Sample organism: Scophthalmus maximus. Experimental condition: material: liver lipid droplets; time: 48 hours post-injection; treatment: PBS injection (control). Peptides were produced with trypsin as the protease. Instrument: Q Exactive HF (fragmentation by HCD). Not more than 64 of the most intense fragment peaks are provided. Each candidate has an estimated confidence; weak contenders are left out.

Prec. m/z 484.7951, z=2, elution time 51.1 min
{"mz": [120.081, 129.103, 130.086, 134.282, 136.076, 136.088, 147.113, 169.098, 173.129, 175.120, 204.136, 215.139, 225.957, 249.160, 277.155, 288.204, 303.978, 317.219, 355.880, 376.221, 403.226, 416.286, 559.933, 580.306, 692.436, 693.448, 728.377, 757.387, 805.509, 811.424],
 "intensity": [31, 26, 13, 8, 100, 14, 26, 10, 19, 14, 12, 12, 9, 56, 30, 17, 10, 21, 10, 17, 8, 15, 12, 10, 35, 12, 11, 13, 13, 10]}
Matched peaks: y1 at 147.113; y2 at 204.136; y3 at 317.219; y4 at 416.286; y6 at 692.436; b2 at 277.155; y1-H2O at 129.103; y1-NH3 at 130.086; a2 at 249.160; internal-YIV at 376.221; immonium Y at 136.076
Top hit: YLYIVLGK, 0.99
Modifications: none; Chemical formula: C49H77N9O11; Theoretical neutral mass: 967.5743 Da; Precursor error: +1.4 ppm; Explained intensity: 59%; Residues the ladder does not order: Y1-L2, Y3-I4